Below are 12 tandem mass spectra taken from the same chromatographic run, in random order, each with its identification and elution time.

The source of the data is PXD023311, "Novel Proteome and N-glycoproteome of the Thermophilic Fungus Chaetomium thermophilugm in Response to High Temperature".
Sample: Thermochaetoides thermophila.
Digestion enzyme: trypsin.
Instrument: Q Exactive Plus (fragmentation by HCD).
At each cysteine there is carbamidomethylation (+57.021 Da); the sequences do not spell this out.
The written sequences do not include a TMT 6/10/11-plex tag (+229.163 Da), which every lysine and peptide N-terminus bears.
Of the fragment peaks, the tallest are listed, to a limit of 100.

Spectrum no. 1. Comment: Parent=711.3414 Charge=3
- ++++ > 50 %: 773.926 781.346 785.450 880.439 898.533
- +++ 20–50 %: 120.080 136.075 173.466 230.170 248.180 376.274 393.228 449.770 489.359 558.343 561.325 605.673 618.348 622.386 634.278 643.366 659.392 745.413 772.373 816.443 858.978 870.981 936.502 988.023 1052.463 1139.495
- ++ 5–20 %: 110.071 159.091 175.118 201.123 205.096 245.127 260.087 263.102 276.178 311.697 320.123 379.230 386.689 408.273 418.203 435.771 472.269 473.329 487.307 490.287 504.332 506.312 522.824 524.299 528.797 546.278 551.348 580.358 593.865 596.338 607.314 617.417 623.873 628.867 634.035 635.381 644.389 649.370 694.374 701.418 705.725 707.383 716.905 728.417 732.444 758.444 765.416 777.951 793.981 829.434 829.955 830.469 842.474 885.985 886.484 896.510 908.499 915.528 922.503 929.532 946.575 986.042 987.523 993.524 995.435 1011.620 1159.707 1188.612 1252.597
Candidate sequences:
* M[Oxidation]LAGFDLSGDVFSENER, probability 0.99
Interpreted peaks:
- imm. F, 120.080
- y1, 175.118
- whole tag, 230.170
- SGD internal, 260.087
- GFD internal, 320.123
- y3, 418.203
- b2, 490.287
- b3, 561.325
- b4, 618.348
- y5, 634.278
- b5-CH4SO, 701.418
- b5, 765.416
- y6, 781.346
- b6-CH4SO, 816.443
- b6, 880.439
- b7-CH4SO, 929.532
- b7, 993.524
- y8, 995.435
- y9, 1052.463
- y10, 1139.495
- b10-CH4SO, 1188.612
- b10, 1252.597
tR = 30.8 min

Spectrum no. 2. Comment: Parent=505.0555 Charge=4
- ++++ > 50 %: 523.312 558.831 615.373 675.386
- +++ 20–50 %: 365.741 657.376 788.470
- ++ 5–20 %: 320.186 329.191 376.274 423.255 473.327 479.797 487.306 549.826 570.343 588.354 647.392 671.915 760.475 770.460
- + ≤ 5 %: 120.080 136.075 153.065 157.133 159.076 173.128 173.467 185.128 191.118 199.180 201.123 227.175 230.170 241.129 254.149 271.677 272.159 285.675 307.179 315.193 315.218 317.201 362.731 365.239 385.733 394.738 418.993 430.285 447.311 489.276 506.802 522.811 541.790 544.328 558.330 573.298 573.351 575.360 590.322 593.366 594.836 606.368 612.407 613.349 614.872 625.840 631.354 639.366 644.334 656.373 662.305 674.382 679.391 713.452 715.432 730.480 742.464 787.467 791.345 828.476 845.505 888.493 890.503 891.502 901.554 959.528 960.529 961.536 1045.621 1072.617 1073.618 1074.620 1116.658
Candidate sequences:
* SLGTSLLASIDTRPK, probability 0.99
Interpreted peaks:
- LA-CO internal, 157.133
- GT internal, 159.076
- SL-CO internal, 173.128
- LA internal, 185.128
- LL-CO internal, 199.180
- SL internal, 201.123
- LL internal, 227.175
- whole tag, 230.170
- LGT-H2O internal, 254.149
- LGT internal, 272.159
- y3++, 315.218
- b1, 317.201
- y4++, 365.741
- y1, 376.274
- y5++, 423.255
- b2, 430.285
- y2, 473.327
- y6++, 479.797
- b3, 487.306
- y7++, 523.312
- y8-H2O++, 549.826
- y8++, 558.831
- b4-H2O, 570.343
- b4, 588.354
- y9-H2O++, 606.368
- y3-NH3, 612.407
- y9++, 615.373
- a5, 647.392
- b5-H2O, 657.376
- y10++, 671.915
- b5, 675.386
- y4-NH3, 713.452
- y11++, 715.432
- y4, 730.480
- a6, 760.475
- b6-H2O, 770.460
- b6, 788.470
- y5-NH3, 828.476
- y5, 845.505
- b7, 901.554
- y7, 1045.621
- y8, 1116.658
tR = 27.2 min

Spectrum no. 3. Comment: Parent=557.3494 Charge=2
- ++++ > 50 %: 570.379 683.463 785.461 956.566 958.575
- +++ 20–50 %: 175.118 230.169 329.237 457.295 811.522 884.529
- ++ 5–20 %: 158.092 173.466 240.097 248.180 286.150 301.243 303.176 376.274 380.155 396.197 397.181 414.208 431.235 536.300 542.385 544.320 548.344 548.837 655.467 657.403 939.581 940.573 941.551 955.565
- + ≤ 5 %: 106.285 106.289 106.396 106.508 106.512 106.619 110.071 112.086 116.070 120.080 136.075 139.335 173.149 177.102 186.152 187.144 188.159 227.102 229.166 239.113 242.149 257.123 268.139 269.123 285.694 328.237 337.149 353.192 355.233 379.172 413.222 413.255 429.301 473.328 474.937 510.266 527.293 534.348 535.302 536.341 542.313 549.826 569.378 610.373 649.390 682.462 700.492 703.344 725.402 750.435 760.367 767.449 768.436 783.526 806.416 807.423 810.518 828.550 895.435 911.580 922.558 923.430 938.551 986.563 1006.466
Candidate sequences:
* VQLIQQR, probability 0.99
Interpreted peaks:
- imm. R-NH3, 112.086
- y1-NH3, 158.092
- y1, 175.118
- whole tag, 230.169
- QL internal, 242.149
- QQ internal, 257.123
- y2-NH3, 286.150
- a1, 301.243
- y2, 303.176
- b1, 329.237
- QLI internal, 355.233
- y3-H2O, 413.222
- y3-NH3, 414.208
- a2, 429.301
- y3, 431.235
- b2, 457.295
- y4-NH3, 527.293
- a3, 542.385
- y4, 544.320
- precursor-H2O++, 548.344
- precursor-NH3++, 548.837
- b3, 570.379
- a4, 655.467
- y5, 657.403
- b4, 683.463
- y6-NH3, 768.436
- a5, 783.526
- y6, 785.461
- b5, 811.522
- a6, 911.580
- b6-NH3, 922.558
- b6, 939.581
tR = 16.4 min

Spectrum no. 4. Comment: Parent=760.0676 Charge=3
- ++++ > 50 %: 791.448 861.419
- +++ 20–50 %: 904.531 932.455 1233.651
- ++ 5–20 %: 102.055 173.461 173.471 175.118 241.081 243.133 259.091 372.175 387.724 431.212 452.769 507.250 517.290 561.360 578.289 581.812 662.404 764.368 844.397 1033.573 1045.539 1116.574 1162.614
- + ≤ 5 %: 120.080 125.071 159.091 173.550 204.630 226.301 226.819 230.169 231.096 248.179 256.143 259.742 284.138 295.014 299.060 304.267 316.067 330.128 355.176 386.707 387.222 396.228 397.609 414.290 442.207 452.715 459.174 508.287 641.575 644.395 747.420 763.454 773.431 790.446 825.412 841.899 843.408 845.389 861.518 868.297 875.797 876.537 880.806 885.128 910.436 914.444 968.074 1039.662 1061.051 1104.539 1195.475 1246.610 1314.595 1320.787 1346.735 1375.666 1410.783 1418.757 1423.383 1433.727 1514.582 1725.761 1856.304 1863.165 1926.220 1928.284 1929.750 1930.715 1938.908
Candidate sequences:
* ALFTEIEEALAPWASSSAR, probability 0.99
Interpreted peaks:
- imm. E, 102.055
- imm. F, 120.080
- imm. W, 159.091
- y1, 175.118
- whole tag, 230.169
- TE internal, 231.096
- EE-H2O internal, 241.081
- EI internal, 243.133
- PW-CO internal, 256.143
- EE internal, 259.091
- PW internal, 284.138
- EEA internal, 330.128
- APW internal, 355.176
- EIE internal, 372.175
- b2, 414.290
- y8++, 431.212
- PWAS internal, 442.207
- y5, 507.250
- b3, 561.360
- y6, 578.289
- b4-H2O, 644.395
- b4, 662.404
- a5, 763.454
- y7, 764.368
- b5-H2O, 773.431
- b5, 791.448
- y8-H2O, 843.408
- y8-NH3, 844.397
- y8, 861.419
- a6, 876.537
- b6, 904.531
- y9-H2O, 914.444
- y9, 932.455
- b7, 1033.573
- y10, 1045.539
- y11, 1116.574
- b8, 1162.614
- b9, 1233.651
- b10, 1346.735
tR = 38.1 min

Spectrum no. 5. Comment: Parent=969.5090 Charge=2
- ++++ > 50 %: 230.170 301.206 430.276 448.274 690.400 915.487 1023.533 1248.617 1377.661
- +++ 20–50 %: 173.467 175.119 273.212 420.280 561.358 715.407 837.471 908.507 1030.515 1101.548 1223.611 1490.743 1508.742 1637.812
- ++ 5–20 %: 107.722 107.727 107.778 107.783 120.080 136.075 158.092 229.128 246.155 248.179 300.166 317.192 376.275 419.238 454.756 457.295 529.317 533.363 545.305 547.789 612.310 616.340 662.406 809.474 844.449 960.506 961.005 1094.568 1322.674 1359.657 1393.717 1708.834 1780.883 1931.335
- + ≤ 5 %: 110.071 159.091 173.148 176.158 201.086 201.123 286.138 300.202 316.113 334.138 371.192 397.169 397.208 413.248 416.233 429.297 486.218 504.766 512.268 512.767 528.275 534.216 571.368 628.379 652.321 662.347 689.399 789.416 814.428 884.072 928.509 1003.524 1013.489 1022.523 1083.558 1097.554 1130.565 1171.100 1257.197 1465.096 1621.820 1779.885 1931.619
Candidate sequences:
* AFIEFADAEVADIAAR, probability 0.99
Interpreted peaks:
- imm. F, 120.080
- y1-NH3, 158.092
- y1, 175.119
- AE internal, 201.086
- y2-NH3, 229.128
- whole tag, 230.170
- y2, 246.155
- a1, 273.212
- VAD internal, 286.138
- y3-NH3, 300.166
- b1, 301.206
- DAE internal, 316.113
- y3, 317.192
- FAD internal, 334.138
- AEVA internal, 371.192
- y4-NH3, 413.248
- a2, 420.280
- y4, 430.276
- b2, 448.274
- y5-NH3, 528.275
- a3, 533.363
- y5, 545.305
- b3, 561.358
- y6, 616.340
- a4, 662.406
- b4, 690.400
- y7, 715.407
- a5, 809.474
- b5, 837.471
- y8, 844.449
- b6, 908.507
- y9, 915.487
- precursor-H2O++, 960.506
- precursor-NH3++, 961.005
- y10-NH3, 1013.489
- b7, 1023.533
- y10, 1030.515
- b8, 1094.568
- y11, 1101.548
- b9, 1223.611
- y12, 1248.617
- b10, 1322.674
- y13-H2O, 1359.657
- y13, 1377.661
- b11, 1393.717
- y14, 1490.743
- b12, 1508.742
- b13, 1621.820
- y15, 1637.812
tR = 35.2 min

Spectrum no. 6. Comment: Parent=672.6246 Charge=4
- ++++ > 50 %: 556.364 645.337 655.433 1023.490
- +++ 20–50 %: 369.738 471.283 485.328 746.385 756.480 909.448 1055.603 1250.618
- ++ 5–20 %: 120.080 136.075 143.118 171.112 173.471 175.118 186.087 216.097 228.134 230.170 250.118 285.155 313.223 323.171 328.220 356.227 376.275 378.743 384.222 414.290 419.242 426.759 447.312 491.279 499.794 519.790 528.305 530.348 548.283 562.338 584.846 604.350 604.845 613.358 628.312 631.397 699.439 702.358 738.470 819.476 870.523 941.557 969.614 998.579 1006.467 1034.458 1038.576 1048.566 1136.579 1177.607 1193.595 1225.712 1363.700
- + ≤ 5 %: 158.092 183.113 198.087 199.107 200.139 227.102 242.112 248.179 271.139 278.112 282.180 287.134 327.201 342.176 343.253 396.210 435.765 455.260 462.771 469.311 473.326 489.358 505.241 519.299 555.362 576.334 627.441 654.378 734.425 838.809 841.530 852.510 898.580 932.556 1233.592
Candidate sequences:
* LAAAVTNAGGLGVLGGINYTPEMLR, probability 0.99
Interpreted peaks:
- imm. Y, 136.075
- AV-CO internal, 143.118
- y1-NH3, 158.092
- AV internal, 171.112
- y1, 175.118
- NA internal, 186.087
- TN-H2O internal, 198.087
- TP internal, 199.107
- IN-CO internal, 200.139
- TN internal, 216.097
- PE internal, 227.102
- IN internal, 228.134
- whole tag, 230.170
- NY-CO internal, 250.118
- NY internal, 278.112
- GIN internal, 285.155
- TNA internal, 287.134
- y5++, 323.171
- GLGV internal, 327.201
- GGIN internal, 342.176
- b1, 343.253
- b2, 414.290
- y3, 419.242
- b3, 485.328
- y4, 548.283
- b4, 556.364
- a5, 627.441
- y5-NH3, 628.312
- y5, 645.337
- b5, 655.433
- b6-H2O, 738.470
- y6, 746.385
- b6, 756.480
- b7-H2O, 852.510
- b7, 870.523
- y7, 909.448
- b8, 941.557
- b9, 998.579
- y8-NH3, 1006.467
- y8, 1023.490
- b10-NH3, 1038.576
- b10, 1055.603
- y9, 1136.579
- y10, 1193.595
- b12, 1225.712
- y11-NH3, 1233.592
- y11, 1250.618
- y12, 1363.700
tR = 33.7 min

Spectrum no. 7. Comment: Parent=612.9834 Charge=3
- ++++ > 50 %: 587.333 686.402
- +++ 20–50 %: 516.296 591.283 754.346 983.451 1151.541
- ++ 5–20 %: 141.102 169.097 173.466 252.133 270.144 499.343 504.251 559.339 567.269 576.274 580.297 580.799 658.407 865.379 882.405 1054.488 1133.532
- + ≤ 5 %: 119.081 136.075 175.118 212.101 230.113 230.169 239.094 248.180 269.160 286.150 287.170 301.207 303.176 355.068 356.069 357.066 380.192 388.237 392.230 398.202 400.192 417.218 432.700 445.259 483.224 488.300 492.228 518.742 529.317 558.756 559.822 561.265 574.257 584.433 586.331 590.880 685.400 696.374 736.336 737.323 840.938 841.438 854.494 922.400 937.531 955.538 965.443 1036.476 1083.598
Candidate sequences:
* ASGAAVPATQYSSNQR, probability 0.99
Interpreted peaks:
- imm. Y, 136.075
- PA-CO internal, 141.102
- PA internal, 169.097
- y1, 175.118
- TQ-H2O internal, 212.101
- TQ internal, 230.113
- whole tag, 230.169
- PAT-H2O internal, 252.133
- PAT internal, 270.144
- y2-NH3, 286.150
- b1, 301.207
- y2, 303.176
- b2, 388.237
- PATQ internal, 398.202
- y3-NH3, 400.192
- y3, 417.218
- y7-H2O++, 432.700
- b3, 445.259
- y8-H2O++, 483.224
- a4, 488.300
- y8++, 492.228
- y4, 504.251
- b4, 516.296
- y9-H2O++, 518.742
- a5, 559.339
- PATQY internal, 561.265
- y10-H2O++, 567.269
- y5-NH3, 574.257
- y10++, 576.274
- b5, 587.333
- y5, 591.283
- a6, 658.407
- b6, 686.402
- y6-H2O, 736.336
- y6-NH3, 737.323
- y6, 754.346
- b8, 854.494
- y7-NH3, 865.379
- y7, 882.405
- b9-H2O, 937.531
- b9, 955.538
- y8-H2O, 965.443
- y8, 983.451
- y9-H2O, 1036.476
- y9, 1054.488
- b10, 1083.598
- y10-H2O, 1133.532
- y10, 1151.541
tR = 11.2 min

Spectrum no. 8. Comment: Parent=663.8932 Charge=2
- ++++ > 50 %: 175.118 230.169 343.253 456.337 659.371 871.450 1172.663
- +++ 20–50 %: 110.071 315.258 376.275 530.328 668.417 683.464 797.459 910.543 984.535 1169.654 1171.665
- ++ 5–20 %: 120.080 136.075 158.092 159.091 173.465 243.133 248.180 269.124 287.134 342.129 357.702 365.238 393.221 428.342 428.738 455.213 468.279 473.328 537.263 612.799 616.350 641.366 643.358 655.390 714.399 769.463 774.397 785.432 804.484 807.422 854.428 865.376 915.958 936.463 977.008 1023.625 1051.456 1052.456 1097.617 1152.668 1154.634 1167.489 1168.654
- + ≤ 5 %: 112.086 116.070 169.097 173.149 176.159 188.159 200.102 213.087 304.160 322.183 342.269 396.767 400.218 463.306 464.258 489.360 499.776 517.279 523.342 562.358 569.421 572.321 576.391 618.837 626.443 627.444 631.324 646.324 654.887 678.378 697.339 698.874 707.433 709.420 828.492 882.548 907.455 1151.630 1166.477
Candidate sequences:
* LIPDELLER, probability 0.99
Interpreted peaks:
- imm. R-NH3, 112.086
- y1-NH3, 158.092
- y1, 175.118
- PD internal, 213.087
- whole tag, 230.169
- EL internal, 243.133
- y2-NH3, 287.134
- y2, 304.160
- a1, 315.258
- PDE internal, 342.129
- b1, 343.253
- y3-NH3, 400.218
- a2, 428.342
- IPDE internal, 455.213
- b2, 456.337
- y4, 530.328
- y5-H2O, 641.366
- precursor-H2O++, 654.887
- precursor-H2O++ isotope, 655.390
- y5, 659.371
- b4, 668.417
- PDELLE internal, 697.339
- a5, 769.463
- y6, 774.397
- b5, 797.459
- y7-NH3, 854.428
- y7, 871.450
- a6, 882.548
- b6, 910.543
- y8, 984.535
- b7, 1023.625
- b8, 1152.668
tR = 29.6 min

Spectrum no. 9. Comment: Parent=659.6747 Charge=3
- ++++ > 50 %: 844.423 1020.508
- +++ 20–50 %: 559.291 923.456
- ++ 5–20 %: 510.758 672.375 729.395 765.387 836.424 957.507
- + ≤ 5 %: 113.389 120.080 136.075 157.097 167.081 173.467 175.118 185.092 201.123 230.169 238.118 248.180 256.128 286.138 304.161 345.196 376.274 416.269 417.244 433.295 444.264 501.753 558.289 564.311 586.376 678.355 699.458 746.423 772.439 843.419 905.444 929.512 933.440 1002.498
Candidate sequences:
* DVDIGDIPSASNFLER, probability 0.99
Interpreted peaks:
- imm. F, 120.080
- PS-CO internal, 157.097
- PS-H2O internal, 167.081
- y1, 175.118
- PS internal, 185.092
- whole tag, 230.169
- PSA-H2O internal, 238.118
- PSA internal, 256.128
- DIG internal, 286.138
- y2, 304.161
- b1, 345.196
- a2, 416.269
- y3, 417.244
- b2, 444.264
- y9-H2O++, 501.753
- y9++, 510.758
- y10-H2O++, 558.289
- b3, 559.291
- y4, 564.311
- b4, 672.375
- y5, 678.355
- b5, 729.395
- y6, 765.387
- y7, 836.424
- b6, 844.423
- y8-H2O, 905.444
- y8, 923.456
- a7, 929.512
- b7, 957.507
- y9-H2O, 1002.498
- y9, 1020.508
tR = 30.2 min

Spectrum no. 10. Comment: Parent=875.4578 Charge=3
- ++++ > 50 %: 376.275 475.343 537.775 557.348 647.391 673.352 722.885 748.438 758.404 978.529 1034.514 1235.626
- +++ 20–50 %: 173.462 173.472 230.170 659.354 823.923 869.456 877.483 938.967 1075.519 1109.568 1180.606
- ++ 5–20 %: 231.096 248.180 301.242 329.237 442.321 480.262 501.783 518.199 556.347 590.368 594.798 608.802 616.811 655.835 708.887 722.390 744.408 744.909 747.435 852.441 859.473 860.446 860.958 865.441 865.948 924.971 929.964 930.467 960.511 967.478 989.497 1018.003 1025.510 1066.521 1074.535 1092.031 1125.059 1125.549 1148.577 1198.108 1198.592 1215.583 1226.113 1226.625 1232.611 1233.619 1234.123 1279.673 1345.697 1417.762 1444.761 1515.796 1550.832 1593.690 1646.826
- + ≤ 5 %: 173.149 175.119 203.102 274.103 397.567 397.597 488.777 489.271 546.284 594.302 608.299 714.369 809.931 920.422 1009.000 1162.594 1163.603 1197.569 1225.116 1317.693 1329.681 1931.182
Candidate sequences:
* VLDMRDDGTIVAMTETGDVK, probability 0.99
Interpreted peaks:
- TE-CO internal, 203.102
- whole tag, 230.170
- TE internal, 231.096
- DGT internal, 274.103
- a1, 301.242
- b1, 329.237
- y1, 376.275
- b2, 442.321
- y2, 475.343
- b6++, 480.262
- DMRD internal, 518.199
- b7++, 537.775
- y8-H2O++, 546.284
- b3, 557.348
- y3, 590.368
- b9-NH3++, 608.299
- b9-NH3++ isotope, 608.802
- b9++, 616.811
- y4, 647.391
- b10++, 673.352
- b11-NH3++, 714.369
- b11++, 722.885
- y5, 748.438
- b12++, 758.404
- b13++, 823.923
- y6-H2O, 859.473
- b14-H2O++, 865.441
- b14-H2O++ isotope, 865.948
- precursor-H2O+++, 869.456
- y6, 877.483
- b15-H2O++, 929.964
- b15-H2O++ isotope, 930.467
- b15++, 938.967
- y7-H2O, 960.511
- y7, 978.529
- b16++, 989.497
- b17-H2O++, 1009.000
- b17++, 1018.003
- y17-H2O++, 1025.510
- y17++, 1034.514
- b18-H2O++, 1066.521
- b7, 1074.535
- b18++, 1075.519
- y18++, 1092.031
- y8, 1109.568
- b19++, 1125.059
- y19++, 1148.577
- y9-H2O, 1162.594
- y9-H2O isotope, 1163.603
- y9, 1180.606
- b9-NH3, 1215.583
- b9, 1232.611
- b9 isotope, 1233.619
- y10, 1279.673
- a10, 1317.693
- b10, 1345.697
- b11, 1444.761
- b12, 1515.796
- y13, 1550.832
- b13, 1646.826
tR = 27.8 min

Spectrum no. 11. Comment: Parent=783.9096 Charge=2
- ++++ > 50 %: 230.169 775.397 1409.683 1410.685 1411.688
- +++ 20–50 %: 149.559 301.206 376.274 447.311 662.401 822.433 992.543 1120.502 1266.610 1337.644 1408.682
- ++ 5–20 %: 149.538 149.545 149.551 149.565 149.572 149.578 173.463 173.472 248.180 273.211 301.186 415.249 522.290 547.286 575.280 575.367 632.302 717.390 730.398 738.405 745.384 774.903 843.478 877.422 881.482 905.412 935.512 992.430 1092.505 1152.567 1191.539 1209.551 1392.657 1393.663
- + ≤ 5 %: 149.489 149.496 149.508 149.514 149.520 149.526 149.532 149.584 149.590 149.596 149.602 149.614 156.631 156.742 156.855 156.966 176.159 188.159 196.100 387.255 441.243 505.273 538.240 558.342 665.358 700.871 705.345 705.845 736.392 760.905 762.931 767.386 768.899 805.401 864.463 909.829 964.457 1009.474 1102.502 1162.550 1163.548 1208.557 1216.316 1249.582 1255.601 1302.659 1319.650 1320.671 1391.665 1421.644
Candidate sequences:
* ANCGLCSQAK, probability 0.99
Interpreted peaks:
- whole tag, 230.169
- a1, 273.211
- b1, 301.206
- y1, 376.274
- a2, 387.255
- b2, 415.249
- y2, 447.311
- a3, 547.286
- y3-NH3, 558.342
- b3, 575.280
- y3, 575.367
- b4, 632.302
- y4, 662.401
- a5, 717.390
- b5, 745.384
- precursor-H2O++, 774.903
- precursor-NH3++, 775.397
- y5-NH3, 805.401
- y5, 822.433
- a6, 877.422
- b6, 905.412
- y6, 935.512
- y7, 992.543
- a8, 1092.505
- b8-H2O, 1102.502
- b8, 1120.502
- y8, 1152.567
- a9, 1163.548
- b9, 1191.539
- y9-NH3, 1249.582
- y9, 1266.610
tR = 11.8 min

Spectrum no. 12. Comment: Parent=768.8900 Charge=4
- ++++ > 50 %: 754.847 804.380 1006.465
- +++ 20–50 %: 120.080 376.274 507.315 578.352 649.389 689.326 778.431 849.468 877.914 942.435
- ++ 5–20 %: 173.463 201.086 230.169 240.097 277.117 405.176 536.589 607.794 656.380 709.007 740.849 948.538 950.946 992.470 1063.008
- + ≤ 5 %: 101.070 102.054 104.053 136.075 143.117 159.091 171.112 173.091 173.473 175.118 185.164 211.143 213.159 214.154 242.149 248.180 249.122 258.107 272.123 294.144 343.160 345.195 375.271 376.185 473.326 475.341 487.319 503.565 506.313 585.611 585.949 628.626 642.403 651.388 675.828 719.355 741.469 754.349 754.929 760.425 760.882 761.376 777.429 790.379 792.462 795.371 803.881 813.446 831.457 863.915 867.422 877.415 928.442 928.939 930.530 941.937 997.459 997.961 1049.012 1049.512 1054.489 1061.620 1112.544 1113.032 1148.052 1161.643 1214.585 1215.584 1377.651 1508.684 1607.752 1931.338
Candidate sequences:
* RTPEEEGGEYMVFEQLVAEAAMK, probability 0.99
Interpreted peaks:
- imm. Q, 101.070
- imm. E, 102.054
- imm. M, 104.053
- imm. F, 120.080
- imm. Y, 136.075
- VA-CO internal, 143.117
- VA internal, 171.112
- AE-CO internal, 173.091
- LV-CO internal, 185.164
- AE internal, 201.086
- LV internal, 213.159
- QL-CO internal, 214.154
- whole tag, 230.169
- EQ-H2O internal, 240.097
- QL internal, 242.149
- FE-CO internal, 249.122
- EQ internal, 258.107
- AEA internal, 272.123
- FE internal, 277.117
- AEAA internal, 343.160
- VFE internal, 376.185
- y1, 376.274
- FEQ internal, 405.176
- b2, 487.319
- y2, 507.315
- y3, 578.352
- b9++, 607.794
- y4, 649.389
- b10++, 689.326
- b11++, 754.847
- y5-H2O, 760.425
- y5, 778.431
- b12-H2O++, 795.371
- b12++, 804.380
- y6-H2O, 831.457
- y6, 849.468
- b13++, 877.914
- y7-H2O, 930.530
- b14++, 942.435
- y7, 948.538
- b15-H2O++, 997.459
- b15-H2O++ isotope, 997.961
- b15++, 1006.465
- b16-NH3++, 1054.489
- y8, 1061.620
- b16++, 1063.008
- b17++, 1112.544
- b18++, 1148.052
- b9, 1214.585
- b9 isotope, 1215.584
- b10, 1377.651
- b11, 1508.684
- b12, 1607.752
tR = 34.4 min